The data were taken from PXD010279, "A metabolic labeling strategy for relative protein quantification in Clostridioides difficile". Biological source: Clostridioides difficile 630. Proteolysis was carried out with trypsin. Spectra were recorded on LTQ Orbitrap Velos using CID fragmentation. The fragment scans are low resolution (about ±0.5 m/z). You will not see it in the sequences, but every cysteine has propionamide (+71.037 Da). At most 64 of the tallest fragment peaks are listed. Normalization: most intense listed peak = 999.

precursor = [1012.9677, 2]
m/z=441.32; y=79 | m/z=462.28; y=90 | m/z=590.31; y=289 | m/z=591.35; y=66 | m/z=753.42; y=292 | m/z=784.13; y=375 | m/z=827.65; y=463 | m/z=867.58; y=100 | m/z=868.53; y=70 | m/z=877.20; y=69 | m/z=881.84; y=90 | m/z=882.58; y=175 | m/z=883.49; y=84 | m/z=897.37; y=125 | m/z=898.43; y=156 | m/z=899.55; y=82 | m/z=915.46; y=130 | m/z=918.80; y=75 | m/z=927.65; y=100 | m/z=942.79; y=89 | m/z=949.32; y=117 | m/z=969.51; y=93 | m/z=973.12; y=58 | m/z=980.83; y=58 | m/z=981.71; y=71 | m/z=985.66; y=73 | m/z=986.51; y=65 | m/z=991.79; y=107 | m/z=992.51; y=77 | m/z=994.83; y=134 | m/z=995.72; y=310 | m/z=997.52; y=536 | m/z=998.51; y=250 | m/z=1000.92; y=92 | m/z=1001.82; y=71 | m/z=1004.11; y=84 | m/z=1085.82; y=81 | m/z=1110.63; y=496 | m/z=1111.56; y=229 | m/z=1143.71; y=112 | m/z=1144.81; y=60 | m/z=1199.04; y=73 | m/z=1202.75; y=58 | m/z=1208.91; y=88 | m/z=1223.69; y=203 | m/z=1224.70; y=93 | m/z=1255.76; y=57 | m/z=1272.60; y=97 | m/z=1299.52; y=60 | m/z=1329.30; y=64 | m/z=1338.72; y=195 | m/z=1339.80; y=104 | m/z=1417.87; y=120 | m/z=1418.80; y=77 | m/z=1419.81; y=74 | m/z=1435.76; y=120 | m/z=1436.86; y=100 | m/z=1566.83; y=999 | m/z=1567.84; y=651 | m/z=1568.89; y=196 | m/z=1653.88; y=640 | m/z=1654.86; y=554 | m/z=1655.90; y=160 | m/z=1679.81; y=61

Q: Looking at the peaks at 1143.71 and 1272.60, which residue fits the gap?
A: Gap of 128.89 observed, consistent with residue mass 129.04 for glutamate (E).

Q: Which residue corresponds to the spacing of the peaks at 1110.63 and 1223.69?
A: Between the peaks lies a gap of 113.06, matching leucine or isoleucine (L/I), for which the residue mass is 113.08.

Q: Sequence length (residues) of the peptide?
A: Its length is 19 residues.

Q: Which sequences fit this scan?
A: GNTVSPMDIIDEYGADTAR
Estimated confidence: 0.99

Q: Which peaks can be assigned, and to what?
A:
* 441.32 = b5-H2O
* 462.28 = y4
* 590.31 = y6
* 591.35 = y6 isotope
* 753.42 = y7
* 784.13 = y14²⁺
* 827.65 = y15²⁺
* 877.20 = y16²⁺
* 882.58 = y8
* 883.49 = y8 isotope
* 898.43 = b9-NH3
* 899.55 = b9-NH3 isotope
* 915.46 = b9
* 927.65 = y17²⁺
* 997.52 = y9
* 998.51 = y9 isotope
* 1004.11 = prec-H2O²⁺
* 1110.63 = y10
* 1111.56 = y10 isotope
* 1143.71 = b11
* 1144.81 = b11 isotope
* 1223.69 = y11
* 1224.70 = y11 isotope
* 1255.76 = b12-NH3
* 1272.60 = b12
* 1338.72 = y12
* 1339.80 = y12 isotope
* 1435.76 = b13
* 1436.86 = b13 isotope
* 1566.83 = y14
* 1567.84 = y14 isotope
* 1653.88 = y15
* 1654.86 = y15 isotope

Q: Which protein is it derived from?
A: Leucine--tRNA ligase (leuS, Q182K8), residues 572 to 590.

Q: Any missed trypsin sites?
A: No site was missed.